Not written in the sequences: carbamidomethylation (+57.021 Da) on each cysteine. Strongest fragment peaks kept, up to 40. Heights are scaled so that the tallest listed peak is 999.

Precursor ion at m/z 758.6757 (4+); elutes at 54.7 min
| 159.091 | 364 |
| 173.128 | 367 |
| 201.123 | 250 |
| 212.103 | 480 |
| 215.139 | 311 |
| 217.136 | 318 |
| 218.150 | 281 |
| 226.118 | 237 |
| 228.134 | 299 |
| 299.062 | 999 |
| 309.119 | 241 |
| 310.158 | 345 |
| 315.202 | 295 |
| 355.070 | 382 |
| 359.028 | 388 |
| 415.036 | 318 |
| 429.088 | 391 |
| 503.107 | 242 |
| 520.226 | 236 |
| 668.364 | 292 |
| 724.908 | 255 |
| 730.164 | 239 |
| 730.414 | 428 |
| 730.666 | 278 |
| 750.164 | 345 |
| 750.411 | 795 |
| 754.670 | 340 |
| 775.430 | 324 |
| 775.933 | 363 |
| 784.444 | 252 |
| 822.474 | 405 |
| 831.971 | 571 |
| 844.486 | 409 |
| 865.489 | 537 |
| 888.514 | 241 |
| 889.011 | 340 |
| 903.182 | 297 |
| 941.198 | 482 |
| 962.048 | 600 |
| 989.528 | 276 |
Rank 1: NPNLELAQTKFLLTLAEYKQDAALKAK
Match confidence: highly likely
Competing matches: none close
Mods: none
Calculated mass: 3030.6754 Da
Mass error: -0.6 ppm
Matched intensity: 39%
Bond coverage: 11 of 26
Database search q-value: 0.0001
From protein: 26S proteasome non-ATPase regulatory subunit 6 (Rpn7, Q9V3G7)
Residues: 14-40
Protein's organism: Drosophila melanogaster
Precursor neutral mass: 3030.674 Da
Assignments:
| 159.091 | 364 | <?>
| 173.128 | 367 | <?>
| 201.123 | 250 | <y2-17>
| 212.103 | 480 | <b2>
| 215.139 | 311 | <?>
| 217.136 | 318 | <?>
| 218.150 | 281 | <y2>
| 226.118 | 237 | <?>
| 228.134 | 299 | <?>
| 299.062 | 999 | <?>
| 309.119 | 241 | <b3-17>
| 310.158 | 345 | <?>
| 315.202 | 295 | <?>
| 355.070 | 382 | <?>
| 359.028 | 388 | <?>
| 415.036 | 318 | <?>
| 429.088 | 391 | <?>
| 503.107 | 242 | <?>
| 520.226 | 236 | <?>
| 668.364 | 292 | <y12^2>
| 724.908 | 255 | <y13^2>
| 730.164 | 239 | <y26^4>
| 730.414 | 428 | <y26^4 iso1>
| 730.666 | 278 | <y26^4 iso2>
| 750.164 | 345 | <?>
| 750.411 | 795 | <?>
| 754.670 | 340 | <?>
| 775.430 | 324 | <y14^2>
| 775.933 | 363 | <y14^2 iso1>
| 784.444 | 252 | <y21^3>
| 822.474 | 405 | <?>
| 831.971 | 571 | <y15^2>
| 844.486 | 409 | <y8>
| 865.489 | 537 | <?>
| 888.514 | 241 | <y16^2>
| 889.011 | 340 | <y16^2 iso1>
| 903.182 | 297 | <?>
| 941.198 | 482 | <?>
| 962.048 | 600 | <y17^2>
| 989.528 | 276 | <?>

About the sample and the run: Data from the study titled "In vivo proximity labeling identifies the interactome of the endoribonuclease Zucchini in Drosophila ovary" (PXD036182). Sampled organism(s): Drosophila melanogaster. The sample: material: ovary; genotype: transgenic Zucchini-TurboID; treatment: bait: Zucchini-TurboID; extract: streptavidin-enriched biotinylated peptides. Digest: trypsin. Instrument: Orbitrap Eclipse, HCD.